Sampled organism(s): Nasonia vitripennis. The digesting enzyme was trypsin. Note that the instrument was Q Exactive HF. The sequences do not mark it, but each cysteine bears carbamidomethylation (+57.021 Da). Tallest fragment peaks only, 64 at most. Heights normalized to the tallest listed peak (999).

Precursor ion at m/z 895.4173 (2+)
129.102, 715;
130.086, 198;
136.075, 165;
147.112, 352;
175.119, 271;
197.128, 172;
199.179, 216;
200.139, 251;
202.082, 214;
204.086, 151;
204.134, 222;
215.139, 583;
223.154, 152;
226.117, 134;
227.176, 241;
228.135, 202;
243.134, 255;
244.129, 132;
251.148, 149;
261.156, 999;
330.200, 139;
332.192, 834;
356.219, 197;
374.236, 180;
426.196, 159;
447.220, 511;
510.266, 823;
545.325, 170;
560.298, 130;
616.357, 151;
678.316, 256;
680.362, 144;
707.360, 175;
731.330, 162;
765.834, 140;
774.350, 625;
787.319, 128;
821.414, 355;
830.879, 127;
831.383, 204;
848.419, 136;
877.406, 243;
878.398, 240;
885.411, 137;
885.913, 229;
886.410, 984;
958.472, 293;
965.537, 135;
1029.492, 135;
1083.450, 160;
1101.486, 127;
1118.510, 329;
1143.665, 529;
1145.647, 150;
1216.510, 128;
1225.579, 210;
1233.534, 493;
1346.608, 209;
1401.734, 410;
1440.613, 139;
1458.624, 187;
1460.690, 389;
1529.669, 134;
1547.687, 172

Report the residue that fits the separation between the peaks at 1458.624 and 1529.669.
The separation is 71.045, consistent with alanine (A) at residue mass 71.037.

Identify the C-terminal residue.
Lysine, symbol K.

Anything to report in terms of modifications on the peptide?
Modifications to report: none.

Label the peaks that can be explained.
129.102 is y1-18 | 130.086 is y1-17 | 147.112 is y1 | 200.139 is internal-NL-28 | 202.082 is internal-SN | 204.134 is y2 | 215.139 is a2 | 228.135 is internal-NL | 243.134 is b2 | 244.129 is y3-17 | 261.156 is y3 | 332.192 is y4 | 426.196 is b4-18 | 447.220 is y5 | 560.298 is y6 | 765.834 is y14-17^2+ | 774.350 is y14^2+ | 821.414 is y8 | 830.879 is y15^2+ | 831.383 is y15^2+ M+1 | 886.410 is precursor-18^2+ | 958.472 is y9 | 1083.450 is b9 | 1101.486 is y10-17 | 1118.510 is y10 | 1216.510 is y11-17 | 1233.534 is y11 | 1346.608 is y12 | 1440.613 is b12-18 | 1458.624 is b12 | 1529.669 is b13 | 1547.687 is y14

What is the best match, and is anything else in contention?
1. EISNLDCHNFIDAGGK [0.90]

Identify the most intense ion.
The ion y3 gives the peak at m/z 261.156; it corresponds to the last 3 residues (GGK), charge 1+.

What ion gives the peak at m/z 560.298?
The peak at m/z 560.298 belongs to y6, i.e. the last 6 residues (IDAGGK), charge 1+.

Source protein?
UDP-glucose:glycoprotein glucosyltransferase (A0A7M7ITY8), residues 123 to 138 (shared; other genes: 1).